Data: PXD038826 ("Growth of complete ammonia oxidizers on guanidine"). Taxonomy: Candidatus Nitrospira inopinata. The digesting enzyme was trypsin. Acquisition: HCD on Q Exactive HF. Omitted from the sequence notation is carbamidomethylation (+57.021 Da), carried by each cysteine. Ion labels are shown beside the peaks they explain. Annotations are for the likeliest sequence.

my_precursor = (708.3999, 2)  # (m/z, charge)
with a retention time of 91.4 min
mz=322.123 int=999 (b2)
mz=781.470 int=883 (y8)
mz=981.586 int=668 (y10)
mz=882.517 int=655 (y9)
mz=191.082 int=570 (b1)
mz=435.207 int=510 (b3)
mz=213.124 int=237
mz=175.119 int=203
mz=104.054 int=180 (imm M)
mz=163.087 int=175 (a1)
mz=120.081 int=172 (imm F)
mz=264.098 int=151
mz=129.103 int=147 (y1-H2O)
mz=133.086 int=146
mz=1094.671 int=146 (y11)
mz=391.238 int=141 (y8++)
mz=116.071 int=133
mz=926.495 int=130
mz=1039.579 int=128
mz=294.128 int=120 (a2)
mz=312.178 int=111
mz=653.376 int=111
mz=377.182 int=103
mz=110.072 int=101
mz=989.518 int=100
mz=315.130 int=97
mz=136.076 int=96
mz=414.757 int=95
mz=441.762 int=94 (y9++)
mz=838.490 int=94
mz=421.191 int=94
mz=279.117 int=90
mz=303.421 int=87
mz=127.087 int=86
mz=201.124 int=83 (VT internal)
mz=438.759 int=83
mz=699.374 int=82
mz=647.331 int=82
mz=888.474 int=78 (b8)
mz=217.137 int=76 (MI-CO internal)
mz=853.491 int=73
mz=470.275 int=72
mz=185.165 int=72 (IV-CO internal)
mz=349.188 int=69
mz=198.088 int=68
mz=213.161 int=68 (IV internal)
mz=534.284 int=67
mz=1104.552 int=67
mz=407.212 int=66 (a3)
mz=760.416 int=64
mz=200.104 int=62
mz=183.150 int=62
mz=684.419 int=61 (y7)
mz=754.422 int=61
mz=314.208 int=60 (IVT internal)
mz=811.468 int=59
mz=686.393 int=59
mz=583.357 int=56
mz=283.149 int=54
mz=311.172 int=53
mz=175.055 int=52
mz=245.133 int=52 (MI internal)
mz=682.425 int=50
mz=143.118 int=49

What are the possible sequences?
1. (carb)-FMIVTPGVRPAGK, probability 85%